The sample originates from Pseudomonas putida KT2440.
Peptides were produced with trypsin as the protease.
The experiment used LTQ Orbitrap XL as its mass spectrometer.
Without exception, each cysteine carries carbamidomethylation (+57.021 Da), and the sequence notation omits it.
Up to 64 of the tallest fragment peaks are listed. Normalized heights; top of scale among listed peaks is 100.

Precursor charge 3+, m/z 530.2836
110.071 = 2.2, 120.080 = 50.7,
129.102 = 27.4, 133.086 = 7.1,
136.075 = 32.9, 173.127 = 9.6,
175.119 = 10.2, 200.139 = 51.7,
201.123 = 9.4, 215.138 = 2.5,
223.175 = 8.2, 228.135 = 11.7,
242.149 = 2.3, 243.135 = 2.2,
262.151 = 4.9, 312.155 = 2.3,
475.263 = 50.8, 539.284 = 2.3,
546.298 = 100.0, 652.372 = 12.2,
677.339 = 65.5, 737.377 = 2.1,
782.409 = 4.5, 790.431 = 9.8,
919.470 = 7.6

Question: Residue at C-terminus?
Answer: R = arginine.

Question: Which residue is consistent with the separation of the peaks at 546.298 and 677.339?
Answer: Gap of 131.041 observed, consistent with residue mass 131.040 for methionine (M).

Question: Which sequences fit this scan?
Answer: NLLESIELMANVSR
Reliability: 0.99
Other contenders: -

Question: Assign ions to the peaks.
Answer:
internal-SI-CO: 173.127
y1: 175.119
a2: 200.139
internal-SI: 201.123
internal-LE-CO: 215.138
b2: 228.135
internal-LE: 243.135
y2: 262.151
y4: 475.263
b5-H2O: 539.284
y5: 546.298
b6-H2O: 652.372
y6: 677.339
y7: 790.431
y8: 919.470

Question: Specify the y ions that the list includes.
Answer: y1, y2, y4, y5, y6, y7 and y8.

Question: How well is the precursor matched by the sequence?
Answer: That is an error of 0.0 ppm, since the calculated m/z is 530.2836.

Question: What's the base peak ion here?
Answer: The ion observed at m/z 546.298 is y5. It represents the last 5 residues (ANVSR), charge 1+.